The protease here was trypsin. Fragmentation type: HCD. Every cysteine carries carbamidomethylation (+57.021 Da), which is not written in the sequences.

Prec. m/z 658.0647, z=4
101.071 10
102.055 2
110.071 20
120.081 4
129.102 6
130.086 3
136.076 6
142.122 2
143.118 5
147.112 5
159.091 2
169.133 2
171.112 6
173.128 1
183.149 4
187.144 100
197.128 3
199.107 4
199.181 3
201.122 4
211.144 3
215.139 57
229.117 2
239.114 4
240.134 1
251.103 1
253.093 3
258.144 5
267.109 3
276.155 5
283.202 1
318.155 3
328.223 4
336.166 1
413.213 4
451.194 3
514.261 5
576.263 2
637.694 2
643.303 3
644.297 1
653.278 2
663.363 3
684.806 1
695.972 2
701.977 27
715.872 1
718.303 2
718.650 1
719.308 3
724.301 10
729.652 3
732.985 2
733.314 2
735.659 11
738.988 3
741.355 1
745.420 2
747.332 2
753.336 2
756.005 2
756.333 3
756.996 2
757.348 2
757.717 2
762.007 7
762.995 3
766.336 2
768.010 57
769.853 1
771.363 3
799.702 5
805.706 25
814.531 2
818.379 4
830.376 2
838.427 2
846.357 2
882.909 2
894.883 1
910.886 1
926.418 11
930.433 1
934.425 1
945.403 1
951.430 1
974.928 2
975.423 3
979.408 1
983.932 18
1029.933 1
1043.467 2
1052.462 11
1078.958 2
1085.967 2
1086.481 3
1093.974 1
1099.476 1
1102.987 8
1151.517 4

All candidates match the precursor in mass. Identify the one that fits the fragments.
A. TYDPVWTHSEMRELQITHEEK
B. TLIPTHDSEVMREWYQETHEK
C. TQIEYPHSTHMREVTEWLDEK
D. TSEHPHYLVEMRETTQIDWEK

Pick B, TLIPTHDSEVMREWYQETHEK. Tally of matched b and y ions: 4 for A, 20 for B, 3 for C and 3 for D.

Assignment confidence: high, 99%
Identified fragments: immonium Q (101.071), immonium E (102.055), immonium H (110.071), y1-H2O (129.102), y1-NH3 (130.086), immonium Y (136.076), y1 (147.112), immonium W (159.091), int. PT-CO (171.112), int. IP-CO (183.149), a2 (187.144), b2-H2O (197.128), int. PT (199.107), int. EV-CO (201.122), int. IP (211.144), b2 (215.139), int. EV (229.117), int. TH (239.114), int. HD (253.093), y2-H2O (258.144), int. HE (267.109), y2 (276.155), int. PTH-H2O (318.155), b3 (328.223), int. PTH (336.166), y3 (413.213), int. PTHD (451.194), y4 (514.261), y18⁴⁺ (576.263), y5 (643.303), y16³⁺ (701.977), y17³⁺ (735.659), y18³⁺ (768.010), y6 (771.363), y19³⁺ (805.706), y12²⁺ (818.379), y13²⁺ (882.909), y14²⁺ (926.418), y7 (934.425), y15-H2O²⁺ (974.928), y15-NH3²⁺ (975.423), y15²⁺ (983.932), y16²⁺ (1052.462), y17-H2O²⁺ (1093.974), y17²⁺ (1102.987), y18²⁺ (1151.517)